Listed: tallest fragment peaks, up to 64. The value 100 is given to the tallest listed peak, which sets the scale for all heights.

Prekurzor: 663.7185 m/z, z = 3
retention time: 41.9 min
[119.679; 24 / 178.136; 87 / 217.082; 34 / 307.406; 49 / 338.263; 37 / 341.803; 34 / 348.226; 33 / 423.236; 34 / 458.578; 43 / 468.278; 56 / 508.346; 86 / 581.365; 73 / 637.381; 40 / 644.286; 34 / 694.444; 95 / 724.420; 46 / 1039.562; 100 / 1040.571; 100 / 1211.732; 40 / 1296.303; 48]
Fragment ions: y2 +GK[+304.2071] 508.346 | y3 +E 637.381 | y4 +S 724.420 | b1 +[+304.2071]-Y 468.278 | b2 +I 581.365 | b3 +I 694.444 | b6 +SEE 1039.562 | int. SE 217.082 | b6 13C 1040.571
Peptide: [+304.2071]-YIISEELISEGK[+304.2071]
Reliability: very strong
Molecular formula: C78[13C]14H151N15[15N]4O28
Error: +0.5 ppm
Intensity explained: 58%
Bonds covered: 7 of 11
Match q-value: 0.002
Taxon: Homo sapiens
Observed mass: 1988.134 Da

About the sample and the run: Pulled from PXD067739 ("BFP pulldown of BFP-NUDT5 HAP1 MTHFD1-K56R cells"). Species of origin: Homo sapiens. The protease used was trypsin. Spectra from Orbitrap Fusion Lumos, fragmentation method HCD.